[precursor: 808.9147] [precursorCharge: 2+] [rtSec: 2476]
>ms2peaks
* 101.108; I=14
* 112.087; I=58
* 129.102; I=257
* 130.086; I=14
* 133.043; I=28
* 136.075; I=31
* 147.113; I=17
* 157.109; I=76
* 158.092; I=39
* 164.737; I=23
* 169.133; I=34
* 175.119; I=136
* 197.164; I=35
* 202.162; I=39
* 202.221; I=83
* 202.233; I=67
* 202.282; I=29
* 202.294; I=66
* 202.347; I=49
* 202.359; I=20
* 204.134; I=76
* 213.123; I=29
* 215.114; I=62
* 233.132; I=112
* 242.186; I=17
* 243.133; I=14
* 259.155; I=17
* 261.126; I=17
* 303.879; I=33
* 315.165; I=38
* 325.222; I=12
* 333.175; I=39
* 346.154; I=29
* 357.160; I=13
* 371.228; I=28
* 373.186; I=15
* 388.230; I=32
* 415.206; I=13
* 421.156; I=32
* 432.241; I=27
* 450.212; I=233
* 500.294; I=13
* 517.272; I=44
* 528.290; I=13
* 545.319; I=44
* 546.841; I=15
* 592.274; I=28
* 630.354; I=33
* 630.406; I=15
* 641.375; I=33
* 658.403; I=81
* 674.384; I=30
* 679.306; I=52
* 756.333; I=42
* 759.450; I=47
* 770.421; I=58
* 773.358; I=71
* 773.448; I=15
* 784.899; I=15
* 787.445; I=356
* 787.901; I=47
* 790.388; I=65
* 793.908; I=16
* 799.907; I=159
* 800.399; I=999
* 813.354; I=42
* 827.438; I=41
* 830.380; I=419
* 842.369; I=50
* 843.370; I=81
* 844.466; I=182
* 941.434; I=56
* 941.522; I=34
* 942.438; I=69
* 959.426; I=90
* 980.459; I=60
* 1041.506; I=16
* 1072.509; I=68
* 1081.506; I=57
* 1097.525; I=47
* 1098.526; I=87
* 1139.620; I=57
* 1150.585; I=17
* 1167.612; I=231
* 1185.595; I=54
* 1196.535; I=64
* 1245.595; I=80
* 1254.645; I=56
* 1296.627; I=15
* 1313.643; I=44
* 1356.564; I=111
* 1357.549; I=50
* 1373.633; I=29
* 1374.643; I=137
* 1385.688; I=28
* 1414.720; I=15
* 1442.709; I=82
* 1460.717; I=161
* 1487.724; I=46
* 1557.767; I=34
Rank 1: RFQLLEGPPESMGR (0.99)
Theoretical neutral mass: 1615.8141 Da
Mass error: +0.5 ppm
Matched intensity: 60%
Backbone bonds with an ion: 12 of 13
Source protein: Rab GDP dissociation inhibitor alpha (GDI1, P31150)
Location: 55-68
Stretches of unproven order: P9-E10
Labelled peaks:
112.087 imm(R-17)
157.109 y1-18
158.092 y1-17
175.119 y1
215.114 y2-17
243.133 int(LE)
346.154 y3-17
415.206 b3-17
450.212 y4
528.290 b4-17
545.319 b4
630.406 a5
641.375 b5-17
658.403 b5
756.333 y7-17
759.450 a6
770.421 b6-17
773.358 y7
787.445 b6
799.907 precursor-18^2
800.399 precursor-17^2
813.354 y8-17
827.438 b7-17
830.380 y8
844.466 b7
941.522 b8
959.426 y9
1072.509 y10
1139.620 a10
1150.585 b10-17
1167.612 b10
1185.595 y11
1254.645 b11
1296.627 y12-17
1313.643 y12
1385.688 b12
1414.720 a13
1442.709 b13
1460.717 y13

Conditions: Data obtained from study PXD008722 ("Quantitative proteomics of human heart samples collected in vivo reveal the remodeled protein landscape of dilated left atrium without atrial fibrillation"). The origin of the sample is Homo sapiens. Experimental condition: material: right atrium biopsy; clinical group: mitral valve regurgitation; fraction: 10. Proteolysis: trypsin. Instrument = Q Exactive; fragmentation = HCD.